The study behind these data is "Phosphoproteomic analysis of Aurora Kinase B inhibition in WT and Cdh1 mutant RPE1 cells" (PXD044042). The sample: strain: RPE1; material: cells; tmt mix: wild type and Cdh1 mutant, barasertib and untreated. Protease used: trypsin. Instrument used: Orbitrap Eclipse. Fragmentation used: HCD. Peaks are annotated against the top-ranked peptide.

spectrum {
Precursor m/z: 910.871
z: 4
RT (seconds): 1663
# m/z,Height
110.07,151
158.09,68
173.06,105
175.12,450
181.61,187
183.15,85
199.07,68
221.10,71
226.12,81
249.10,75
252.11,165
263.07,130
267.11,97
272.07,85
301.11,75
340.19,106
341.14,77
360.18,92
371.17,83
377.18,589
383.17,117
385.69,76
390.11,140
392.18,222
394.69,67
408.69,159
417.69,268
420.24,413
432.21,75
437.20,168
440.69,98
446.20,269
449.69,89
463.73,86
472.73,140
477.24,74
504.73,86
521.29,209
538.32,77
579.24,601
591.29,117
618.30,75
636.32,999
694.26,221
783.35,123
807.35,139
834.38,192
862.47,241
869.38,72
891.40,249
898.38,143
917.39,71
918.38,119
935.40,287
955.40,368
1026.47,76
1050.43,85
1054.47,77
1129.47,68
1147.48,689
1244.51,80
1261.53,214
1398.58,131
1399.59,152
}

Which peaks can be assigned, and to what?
{"175.12": "y1", "377.18": "y3", "579.24": "y5", "694.26": "y6", "807.35": "y7", "935.40": "y8", "1050.43": "y9", "1147.48": "y10", "1261.53": "y11", "1398.58": "y12", "869.38": "y15 2+", "420.24": "b1", "521.29": "b2", "636.32": "b3", "783.35": "b4", "898.38": "b5", "955.40": "b6", "1054.47": "b7", "158.09": "y1-NH3", "917.39": "y8-H2O", "918.38": "y8-NH3", "1129.47": "y10-H2O", "1244.51": "y11-NH3", "618.30": "b3-H2O", "834.38": "b5-CH4SO", "891.40": "b6-CH4SO", "1026.47": "a7", "173.06": "internal DG", "249.10": "internal EH-H2O", "252.11": "internal HN", "263.07": "internal DM[Oxidation]", "267.11": "internal EH", "301.11": "internal GDQ", "340.19": "internal PLE", "341.14": "internal PDQ", "371.17": "internal C[Carbamidomethyl]PL", "390.11": "internal C[Carbamidomethyl]DN", "477.24": "internal PLEH", "591.29": "internal PLEHN", "110.07": "imm(H)", "1399.59": "y12 isotope"}

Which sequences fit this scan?
[TMTpro]-DTDM[Oxidation]DGVGDQC[Carbamidomethyl]DNC[Carbamidomethyl]PLEHNPDQLDSDSDR
Estimated probability: 99%

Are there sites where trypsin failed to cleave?
Missed sites: 0.